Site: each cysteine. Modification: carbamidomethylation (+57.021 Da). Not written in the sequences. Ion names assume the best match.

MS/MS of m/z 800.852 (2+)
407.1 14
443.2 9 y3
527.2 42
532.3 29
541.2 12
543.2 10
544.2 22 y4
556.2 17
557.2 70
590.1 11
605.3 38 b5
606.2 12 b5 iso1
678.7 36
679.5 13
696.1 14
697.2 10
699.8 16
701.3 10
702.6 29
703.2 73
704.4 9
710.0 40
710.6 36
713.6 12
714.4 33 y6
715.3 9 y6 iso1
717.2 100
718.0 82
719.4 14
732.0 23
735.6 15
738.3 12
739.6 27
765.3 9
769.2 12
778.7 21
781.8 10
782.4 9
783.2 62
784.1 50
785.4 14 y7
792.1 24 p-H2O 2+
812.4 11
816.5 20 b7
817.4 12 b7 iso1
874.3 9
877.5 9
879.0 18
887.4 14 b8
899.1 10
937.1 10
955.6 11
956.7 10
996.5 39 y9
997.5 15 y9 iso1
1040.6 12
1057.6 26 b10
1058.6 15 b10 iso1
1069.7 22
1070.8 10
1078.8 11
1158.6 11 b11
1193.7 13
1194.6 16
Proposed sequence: TPENYPNAGLTM(+15.99)NY (confidence 0.80) or something else (confidence 0.20)

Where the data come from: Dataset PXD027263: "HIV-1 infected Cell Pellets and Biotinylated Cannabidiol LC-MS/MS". The specimen is from Homo sapiens. Conditions of this sample: strain: U1 (HIV-1 infected promonocytic cell line); material: cell lysate, PMA-differentiated monocyte-derived macrophages; treatment: D-biotin (control bait); extract: streptavidin pull-down, low salt wash (TNE50 + 0.1% NP40). The enzyme used for digestion was trypsin. Tandem mass spectra were obtained on Orbitrap Fusion by means of CID fragmentation. MS2 resolution: low (0.5 m/z tolerance).